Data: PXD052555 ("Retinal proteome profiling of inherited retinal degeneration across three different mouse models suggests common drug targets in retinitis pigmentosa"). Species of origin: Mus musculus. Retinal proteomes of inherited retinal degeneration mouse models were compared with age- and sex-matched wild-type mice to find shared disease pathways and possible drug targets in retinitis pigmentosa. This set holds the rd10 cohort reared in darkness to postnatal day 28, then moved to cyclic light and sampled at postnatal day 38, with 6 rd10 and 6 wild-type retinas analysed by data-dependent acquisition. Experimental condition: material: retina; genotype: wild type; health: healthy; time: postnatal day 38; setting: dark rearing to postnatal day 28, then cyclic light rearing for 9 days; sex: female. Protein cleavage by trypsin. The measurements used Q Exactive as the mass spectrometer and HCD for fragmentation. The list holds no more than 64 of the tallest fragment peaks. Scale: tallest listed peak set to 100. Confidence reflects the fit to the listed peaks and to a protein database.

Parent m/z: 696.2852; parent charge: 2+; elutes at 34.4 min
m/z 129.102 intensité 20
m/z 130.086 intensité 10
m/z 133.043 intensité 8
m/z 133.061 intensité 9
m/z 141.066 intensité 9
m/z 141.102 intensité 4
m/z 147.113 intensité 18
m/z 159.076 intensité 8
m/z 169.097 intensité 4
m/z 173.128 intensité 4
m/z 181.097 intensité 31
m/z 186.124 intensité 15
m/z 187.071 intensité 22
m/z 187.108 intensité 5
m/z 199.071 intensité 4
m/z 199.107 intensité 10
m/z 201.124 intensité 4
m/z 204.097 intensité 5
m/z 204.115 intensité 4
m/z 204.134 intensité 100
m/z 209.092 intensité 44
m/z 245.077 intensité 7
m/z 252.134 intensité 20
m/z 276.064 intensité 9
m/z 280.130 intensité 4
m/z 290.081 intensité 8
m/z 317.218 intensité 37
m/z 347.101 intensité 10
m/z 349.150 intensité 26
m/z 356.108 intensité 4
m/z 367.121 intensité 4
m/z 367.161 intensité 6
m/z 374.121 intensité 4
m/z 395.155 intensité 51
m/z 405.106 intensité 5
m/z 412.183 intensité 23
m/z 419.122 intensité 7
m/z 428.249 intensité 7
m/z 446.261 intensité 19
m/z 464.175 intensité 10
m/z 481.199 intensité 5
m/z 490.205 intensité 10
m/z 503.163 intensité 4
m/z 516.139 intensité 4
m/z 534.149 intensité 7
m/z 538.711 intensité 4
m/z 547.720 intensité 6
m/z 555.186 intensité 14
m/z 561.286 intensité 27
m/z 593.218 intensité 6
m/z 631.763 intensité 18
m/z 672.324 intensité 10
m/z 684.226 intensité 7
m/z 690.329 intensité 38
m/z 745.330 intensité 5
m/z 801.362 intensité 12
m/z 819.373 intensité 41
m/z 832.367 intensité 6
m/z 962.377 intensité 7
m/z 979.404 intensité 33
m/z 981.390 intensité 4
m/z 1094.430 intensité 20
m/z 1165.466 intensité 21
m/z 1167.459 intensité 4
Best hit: EPADC[Carbamidomethyl]EEDELGK (firm)
Calculated mass: 1390.5558 Da
Matched intensity: 79%
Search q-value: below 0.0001
Source protein: Rod cGMP-specific 3',5'-cyclic phosphodiesterase subunit beta (Pde6b, P23440)
Protein's organism: Mus musculus
Residues whose order the peaks leave open: none
Peak labels: 147.113 [y1 +K]; 204.134 [y2 +G]; 317.218 [y3 +L]; 446.261 [y4 +E]; 561.286 [y5 +D]; 690.329 [y6 +E]; 819.373 [y7 +E]; 979.404 [y8 +C[Carbamidomethyl]]; 490.205 [y8²⁺]; 1094.430 [y9 +D]; 547.720 [y9²⁺]; 1165.466 [y10 +A]; 631.763 [y11²⁺ +P]; 129.102 [y1-H2O]; 130.086 [y1-NH3]; 186.124 [y2-H2O]; 187.108 [y2-NH3]; 428.249 [y4-H2O]; 672.324 [y6-H2O]; 801.362 [y7-H2O]; 962.377 [y8-NH3]; 481.199 [y8-H2O²⁺]; 538.711 [y9-H2O²⁺]; 209.092 [b2-H2O]; 280.130 [b3-H2O]; 395.155 [b4-H2O]; 555.186 [b5-H2O]; 684.226 [b6-H2O]; 199.107 [a2]; 141.102 [internal PA-CO]; 159.076 [internal AD-CO]; 169.097 [internal PA]; 187.071 [internal AD]; 245.077 [internal ED]; 276.064 [internal DC[Carbamidomethyl]]; 290.081 [internal C[Carbamidomethyl]E]; 347.101 [internal ADC[Carbamidomethyl]]; 356.108 [internal EED-H2O]; 374.121 [internal EED]; 405.106 [internal DC[Carbamidomethyl]E]; 419.122 [internal C[Carbamidomethyl]EE]; 503.163 [internal EEDE]; 534.149 [internal DC[Carbamidomethyl]EE]; 133.043 [imm. C(cam)]